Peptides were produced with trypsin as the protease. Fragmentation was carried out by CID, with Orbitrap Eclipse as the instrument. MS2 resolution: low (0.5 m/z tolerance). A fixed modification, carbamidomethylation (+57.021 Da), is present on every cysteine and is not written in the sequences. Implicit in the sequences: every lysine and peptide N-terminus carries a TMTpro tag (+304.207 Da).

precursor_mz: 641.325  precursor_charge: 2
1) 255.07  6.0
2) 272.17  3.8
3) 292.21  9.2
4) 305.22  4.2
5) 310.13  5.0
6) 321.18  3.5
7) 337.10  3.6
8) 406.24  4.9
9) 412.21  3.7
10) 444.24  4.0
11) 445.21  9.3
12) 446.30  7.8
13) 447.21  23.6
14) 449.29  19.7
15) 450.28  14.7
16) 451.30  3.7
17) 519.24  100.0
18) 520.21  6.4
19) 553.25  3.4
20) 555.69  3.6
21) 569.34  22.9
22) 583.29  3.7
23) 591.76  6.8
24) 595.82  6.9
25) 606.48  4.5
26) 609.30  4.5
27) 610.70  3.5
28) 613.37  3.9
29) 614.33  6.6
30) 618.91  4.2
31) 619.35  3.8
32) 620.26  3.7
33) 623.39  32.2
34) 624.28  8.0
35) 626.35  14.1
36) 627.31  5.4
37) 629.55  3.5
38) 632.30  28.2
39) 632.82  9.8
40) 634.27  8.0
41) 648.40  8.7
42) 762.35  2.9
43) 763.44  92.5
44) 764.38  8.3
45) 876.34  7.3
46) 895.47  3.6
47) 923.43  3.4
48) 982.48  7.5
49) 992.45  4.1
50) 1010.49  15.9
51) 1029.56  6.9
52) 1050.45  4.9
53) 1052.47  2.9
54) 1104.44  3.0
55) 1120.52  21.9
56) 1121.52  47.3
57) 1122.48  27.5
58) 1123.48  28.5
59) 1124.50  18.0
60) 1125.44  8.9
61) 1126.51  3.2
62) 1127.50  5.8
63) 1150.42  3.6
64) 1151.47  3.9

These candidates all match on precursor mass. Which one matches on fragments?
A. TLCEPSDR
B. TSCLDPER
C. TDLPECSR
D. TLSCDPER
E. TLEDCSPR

E, peptide TLEDCSPR. The counts of b and y ions that match are 5 for A, 3 for B, 4 for C, 5 for D and 9 for E.

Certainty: 0.99
Fragment matches:
* 255.07 = y2-NH3
* 272.17 = y2
* 406.24 = b1
* 519.24 = y4
* 520.21 = y4+i
* 632.30 = precursor-H2O(2+)
* 634.27 = y5
* 648.40 = b3
* 763.44 = b4 or y6
* 876.34 = y7
* 895.47 = a5
* 923.43 = b5
* 982.48 = a6
* 992.45 = b6-H2O
* 1010.49 = b6